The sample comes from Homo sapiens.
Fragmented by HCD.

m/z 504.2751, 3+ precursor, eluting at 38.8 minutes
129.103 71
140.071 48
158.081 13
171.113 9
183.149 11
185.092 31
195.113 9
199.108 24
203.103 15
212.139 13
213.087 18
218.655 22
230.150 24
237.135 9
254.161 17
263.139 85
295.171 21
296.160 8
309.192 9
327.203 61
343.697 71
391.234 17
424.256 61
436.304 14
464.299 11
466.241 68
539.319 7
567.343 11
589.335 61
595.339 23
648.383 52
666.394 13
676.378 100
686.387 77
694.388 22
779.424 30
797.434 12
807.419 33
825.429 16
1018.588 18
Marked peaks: internal TP-CO = 171.113, internal PP = 195.113, internal TP = 199.108, a(2) = 203.103, internal TK-H2O = 212.139, b(2)-H2O = 213.087, internal TK = 230.150, internal PR = 254.161, y(2) = 263.139, y(5) 2+ = 295.171, internal PPT = 296.160, internal PTK-H2O = 309.192, internal PTK = 327.203, y(6) 2+ = 343.697, y(3) = 391.234, internal PPTK = 424.256, internal PRPL = 464.299, b(4)-H2O = 466.241, y(5) = 589.335, internal PRPLM = 595.339, a(6) = 666.394, b(6)-H2O = 676.378, y(6) = 686.387, b(6) = 694.388, a(7) = 797.434, b(7)-H2O = 807.419, b(7) = 825.429
What it could be:
1. ETPRPLMPPTKPF, 0.90
Elemental formula: C70H111N17O18S; Error: +1.4 ppm; Share of listed intensity explained: 73%; Protein match: Pleckstrin homology domain-containing family O member 2 (PLEKHO2, Q8TD55); Taxon: Homo sapiens; Observed mass: 1509.803 Da; Residues whose order the peaks leave open: E1-L6, P9-T10, P12-F13